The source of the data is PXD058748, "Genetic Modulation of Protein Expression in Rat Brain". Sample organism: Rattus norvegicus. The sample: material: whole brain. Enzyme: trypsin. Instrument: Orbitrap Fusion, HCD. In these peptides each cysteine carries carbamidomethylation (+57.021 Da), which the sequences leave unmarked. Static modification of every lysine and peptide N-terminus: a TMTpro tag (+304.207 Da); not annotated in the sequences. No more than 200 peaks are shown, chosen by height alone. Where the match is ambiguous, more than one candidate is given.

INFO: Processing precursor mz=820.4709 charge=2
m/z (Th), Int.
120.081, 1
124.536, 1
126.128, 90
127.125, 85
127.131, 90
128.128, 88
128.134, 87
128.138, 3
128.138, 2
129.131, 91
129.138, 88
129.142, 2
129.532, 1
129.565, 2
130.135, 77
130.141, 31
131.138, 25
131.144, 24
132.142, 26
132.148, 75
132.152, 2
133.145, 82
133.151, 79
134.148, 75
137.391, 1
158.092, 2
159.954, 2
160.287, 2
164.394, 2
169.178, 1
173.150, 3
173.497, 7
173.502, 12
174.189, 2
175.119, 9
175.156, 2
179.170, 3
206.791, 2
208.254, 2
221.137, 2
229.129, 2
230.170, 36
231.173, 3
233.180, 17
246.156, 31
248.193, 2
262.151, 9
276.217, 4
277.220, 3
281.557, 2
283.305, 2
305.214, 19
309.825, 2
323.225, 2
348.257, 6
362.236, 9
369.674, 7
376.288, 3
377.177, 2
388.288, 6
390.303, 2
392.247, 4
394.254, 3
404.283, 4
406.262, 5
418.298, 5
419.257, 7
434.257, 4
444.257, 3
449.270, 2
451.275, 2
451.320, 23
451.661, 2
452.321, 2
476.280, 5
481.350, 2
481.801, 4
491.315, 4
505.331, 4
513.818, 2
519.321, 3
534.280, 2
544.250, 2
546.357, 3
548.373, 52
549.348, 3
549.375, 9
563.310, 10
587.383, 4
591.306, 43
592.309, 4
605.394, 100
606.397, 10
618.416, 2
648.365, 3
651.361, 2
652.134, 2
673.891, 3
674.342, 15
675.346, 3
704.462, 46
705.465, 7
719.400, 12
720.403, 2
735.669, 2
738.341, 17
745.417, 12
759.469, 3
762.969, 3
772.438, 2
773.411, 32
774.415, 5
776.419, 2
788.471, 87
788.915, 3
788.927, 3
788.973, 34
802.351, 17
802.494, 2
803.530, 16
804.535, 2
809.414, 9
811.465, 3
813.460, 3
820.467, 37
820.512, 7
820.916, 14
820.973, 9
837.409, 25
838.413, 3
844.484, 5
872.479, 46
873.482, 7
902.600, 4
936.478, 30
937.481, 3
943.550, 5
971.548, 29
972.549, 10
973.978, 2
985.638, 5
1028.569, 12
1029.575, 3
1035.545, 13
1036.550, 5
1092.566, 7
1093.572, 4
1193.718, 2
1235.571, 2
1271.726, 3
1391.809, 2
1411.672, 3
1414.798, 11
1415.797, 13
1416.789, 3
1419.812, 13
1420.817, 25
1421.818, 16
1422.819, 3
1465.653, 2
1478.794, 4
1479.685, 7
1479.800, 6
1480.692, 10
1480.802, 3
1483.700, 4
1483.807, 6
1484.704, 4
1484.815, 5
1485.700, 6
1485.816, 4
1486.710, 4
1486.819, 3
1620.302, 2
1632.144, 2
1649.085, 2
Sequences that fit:
1. GGGDM[Oxidation]VVVGPK (prob. 0.99)
Elemental formula: C59[13C]14H124N14[15N]4O21S; Precursor error: +0.7 ppm; Explained intensity: 78%; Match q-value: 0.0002; Observed mass: 1638.927 Da
Matched peaks:
reporter: 126.128
reporter: 127.125
reporter: 127.131
reporter: 128.128
reporter: 128.134
reporter: 128.138
reporter: 128.138
reporter: 129.131
reporter: 129.138
reporter: 129.142
reporter: 130.135
reporter: 130.141
reporter: 131.138
reporter: 131.144
reporter: 132.142
reporter: 132.148
reporter: 132.152
reporter: 133.145
reporter: 133.151
reporter: 134.148
tag ion: 305.214
b1: 362.236
b2: 419.257
y1: 451.320
y1+i: 452.321
b3: 476.280
y2: 548.373
y2+i: 549.375
a4: 563.310
y3-H2O: 587.383
b4: 591.306
b4+i: 592.309
y3: 605.394
y3+i: 606.397
b5-CH4SO: 674.342
b5-CH4SO+i: 675.346
y4: 704.462
y4+i: 705.465
b5: 738.341
b6-CH4SO: 773.411
b6-CH4SO+i: 774.415
prec-CH4SO(2+): 788.471
prec-CH4SO(2+)+i: 788.973
y5: 803.530
y5+i: 804.535
a6: 809.414
prec-H2O(2+): 811.465
prec(2+): 820.467
prec(2+)+i: 820.973
b6: 837.409
b6+i: 838.413
b7-CH4SO: 872.479
b7-CH4SO+i: 873.482
y6: 902.600
b7: 936.478
b7+i: 937.481
b8-CH4SO: 971.548
b8-CH4SO+i: 972.549
y7-CH4SO: 985.638
b9-CH4SO: 1028.569
b9-CH4SO+i: 1029.575
b8: 1035.545
b8+i: 1036.550
b9: 1092.566
b9+i: 1093.572